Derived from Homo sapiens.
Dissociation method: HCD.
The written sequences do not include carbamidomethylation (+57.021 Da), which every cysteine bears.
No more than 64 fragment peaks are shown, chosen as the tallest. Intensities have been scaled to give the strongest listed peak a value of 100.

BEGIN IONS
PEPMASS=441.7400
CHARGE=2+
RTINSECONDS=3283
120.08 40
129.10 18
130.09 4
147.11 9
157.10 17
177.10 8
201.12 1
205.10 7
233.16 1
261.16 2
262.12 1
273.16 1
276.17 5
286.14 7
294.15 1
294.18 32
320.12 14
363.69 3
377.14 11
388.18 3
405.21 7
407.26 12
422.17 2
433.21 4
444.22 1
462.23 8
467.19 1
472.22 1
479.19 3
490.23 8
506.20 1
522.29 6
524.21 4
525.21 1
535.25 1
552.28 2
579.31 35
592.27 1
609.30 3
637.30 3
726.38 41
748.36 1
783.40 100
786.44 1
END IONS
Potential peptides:
1) VGFGDIFK (0.99)
Calculated monoisotopic mass: 881.4647 Da | Precursor error: +0.8 ppm | Intensity explained: 87% | From protein: SH3 domain-containing kinase-binding protein 1 (SH3KBP1, Q96B97) | Position in protein: 213-220 | Measured neutral mass: 881.465 Da
Fragment assignments: 147.11 y1+, 294.18 y2+, 407.26 y3+, 522.29 y4+, 579.31 y5+, 726.38 y6+, 363.69 y6++, 783.40 y7+, 157.10 b2+, 130.09 y1-NH3+, 129.10 a2+, 276.17 a3+, 177.10 int GF-CO, 205.10 int GF, 233.16 int IF-CO, 261.16 int IF, 262.12 int GFG, 286.14 int GDI, 320.12 int FGD, 377.14 int GFGD, 433.21 int FGDI, 120.08 F immonium